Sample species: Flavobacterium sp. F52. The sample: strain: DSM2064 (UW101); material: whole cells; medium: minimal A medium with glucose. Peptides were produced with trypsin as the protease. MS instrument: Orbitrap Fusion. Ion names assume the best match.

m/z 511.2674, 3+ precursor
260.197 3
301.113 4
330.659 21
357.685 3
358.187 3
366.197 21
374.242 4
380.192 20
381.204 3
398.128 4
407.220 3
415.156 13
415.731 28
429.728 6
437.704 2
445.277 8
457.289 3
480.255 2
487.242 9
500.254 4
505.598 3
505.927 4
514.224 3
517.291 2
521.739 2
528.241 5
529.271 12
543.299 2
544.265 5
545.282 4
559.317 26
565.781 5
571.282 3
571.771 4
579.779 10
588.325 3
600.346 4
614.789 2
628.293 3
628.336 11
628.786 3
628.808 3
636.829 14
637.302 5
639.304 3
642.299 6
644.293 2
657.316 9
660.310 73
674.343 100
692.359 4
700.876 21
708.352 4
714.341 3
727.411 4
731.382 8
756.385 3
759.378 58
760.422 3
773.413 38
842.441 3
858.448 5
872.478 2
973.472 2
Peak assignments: y2 +IK (260.197); y3 +N (374.242); y4 +A (445.277); y5 +N (559.317); y6 +D (674.343); y7 +V (773.413); y8 +V (872.478); y11++ +RED (636.829); y12++ +K (700.876); b4 (545.282); b5 +D (660.310); b5++ (330.659); b6 +V (759.378); b6++ (380.192); b7 +V (858.448); b7++ (429.728); b8 +D (973.472); b8++ (487.242); b9++ +N (544.265); b10++ +A (579.779); y6-NH3 (657.316); y7-NH3 (756.385); y12-NH3++ (692.359); b5-H2O (642.299); b11-NH3++ (628.293); a4 (517.291); a6 (731.382); precursor-NH3+++ (505.598); int DNA (301.113); int DNAN (415.156); int KRED (529.271)
Proposed sequence: MKREDVVDNANIK
How sure: 0.99
PTMs: none
Chemical formula: C63H110N20O22S
Precursor error: -1.3 ppm
Bond coverage: 10 of 12
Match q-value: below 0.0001
Observed mass: 1530.780 Da
Stretches of unproven order: R3-E4, I12-K13